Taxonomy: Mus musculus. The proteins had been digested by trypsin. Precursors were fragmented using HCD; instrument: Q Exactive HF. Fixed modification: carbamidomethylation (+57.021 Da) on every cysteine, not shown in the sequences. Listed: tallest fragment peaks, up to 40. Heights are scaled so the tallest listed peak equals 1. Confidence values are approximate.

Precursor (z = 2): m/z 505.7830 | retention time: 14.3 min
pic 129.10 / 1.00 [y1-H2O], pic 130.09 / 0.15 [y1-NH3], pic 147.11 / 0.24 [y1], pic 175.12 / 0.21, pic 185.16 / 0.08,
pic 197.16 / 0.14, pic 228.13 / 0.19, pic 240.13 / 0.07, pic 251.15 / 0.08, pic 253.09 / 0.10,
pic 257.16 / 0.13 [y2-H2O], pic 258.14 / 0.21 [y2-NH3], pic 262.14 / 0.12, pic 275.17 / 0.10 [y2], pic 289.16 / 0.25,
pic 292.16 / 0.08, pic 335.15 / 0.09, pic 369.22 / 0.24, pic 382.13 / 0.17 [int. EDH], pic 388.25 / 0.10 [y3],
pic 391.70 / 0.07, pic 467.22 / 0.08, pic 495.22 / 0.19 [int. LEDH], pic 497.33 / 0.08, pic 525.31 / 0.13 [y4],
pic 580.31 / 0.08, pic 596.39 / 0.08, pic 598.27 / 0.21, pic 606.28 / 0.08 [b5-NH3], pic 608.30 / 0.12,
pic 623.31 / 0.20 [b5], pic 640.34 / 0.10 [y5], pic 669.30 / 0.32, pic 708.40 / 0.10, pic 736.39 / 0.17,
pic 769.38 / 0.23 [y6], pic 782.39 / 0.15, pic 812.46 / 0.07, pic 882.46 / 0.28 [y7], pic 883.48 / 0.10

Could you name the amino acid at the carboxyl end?
K (lysine).

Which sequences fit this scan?
KLEDHLQK
Reliability: 0.99
Could also be: -

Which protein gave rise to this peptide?
Protein Hook homolog 2 (Hook2, Q7TMK6), residues 540 to 547.

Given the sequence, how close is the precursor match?
The calculated m/z equals 505.7851; accordingly, the error equals -4.1 ppm.